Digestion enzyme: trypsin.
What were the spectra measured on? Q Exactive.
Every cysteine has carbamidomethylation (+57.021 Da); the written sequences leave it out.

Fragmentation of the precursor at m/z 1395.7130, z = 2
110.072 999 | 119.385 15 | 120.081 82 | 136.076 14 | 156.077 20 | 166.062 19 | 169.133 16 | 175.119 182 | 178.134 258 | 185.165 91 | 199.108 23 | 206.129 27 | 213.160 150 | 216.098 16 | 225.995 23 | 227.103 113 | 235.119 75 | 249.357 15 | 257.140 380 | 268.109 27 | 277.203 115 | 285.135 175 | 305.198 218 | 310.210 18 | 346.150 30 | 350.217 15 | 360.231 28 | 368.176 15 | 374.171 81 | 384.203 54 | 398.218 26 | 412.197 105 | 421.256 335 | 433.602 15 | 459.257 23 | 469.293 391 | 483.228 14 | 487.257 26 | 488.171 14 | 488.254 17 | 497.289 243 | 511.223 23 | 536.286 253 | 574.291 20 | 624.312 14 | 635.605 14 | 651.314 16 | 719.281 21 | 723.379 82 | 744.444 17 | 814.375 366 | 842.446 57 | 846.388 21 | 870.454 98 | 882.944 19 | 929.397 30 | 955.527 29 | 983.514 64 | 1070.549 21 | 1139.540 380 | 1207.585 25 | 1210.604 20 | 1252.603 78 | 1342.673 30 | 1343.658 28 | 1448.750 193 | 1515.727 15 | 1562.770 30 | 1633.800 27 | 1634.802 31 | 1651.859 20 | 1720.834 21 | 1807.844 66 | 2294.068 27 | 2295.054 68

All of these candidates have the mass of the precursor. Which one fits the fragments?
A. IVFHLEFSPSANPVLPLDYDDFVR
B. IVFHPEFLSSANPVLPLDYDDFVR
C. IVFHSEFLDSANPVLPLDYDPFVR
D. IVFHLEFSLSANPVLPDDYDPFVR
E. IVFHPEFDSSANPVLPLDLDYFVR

Best fit: B
Matching b and y ions: 18 for A, 20 for B, 5 for C, 5 for D and 7 for E.

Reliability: high
Peak identities:
- Imm-H, 110.072
- a4, 469.293
- y9, 1139.540
- internal-FH-CO, 257.140
- y6, 814.375
- y3, 421.256
- y4, 536.286
- b4, 497.289
- y12, 1448.750
- y1, 175.119
- internal-FH, 285.135
- b2, 213.160
- internal-PE, 227.103
- b7, 870.454
- a2, 185.165
- Imm-F, 120.081
- b6, 723.379
- internal-PEF, 374.171
- y10, 1252.603
- internal-HP, 235.119
- internal-VFH, 384.203
- y14 isotope, 1634.802
- y13, 1562.770
- y7, 929.397
- b12, 1342.673
- b3, 360.231
- y14, 1633.800
- internal-PEFL, 487.257
- y21-NH3++, 1207.585
- internal-PE-CO, 199.108
- y15, 1720.834
- b9, 1070.549
- b15, 1651.859
- b11-H2O, 1210.604
- internal-PEFLS, 574.291
- internal-PVL, 310.210
- y5, 651.314
- Imm-Y, 136.076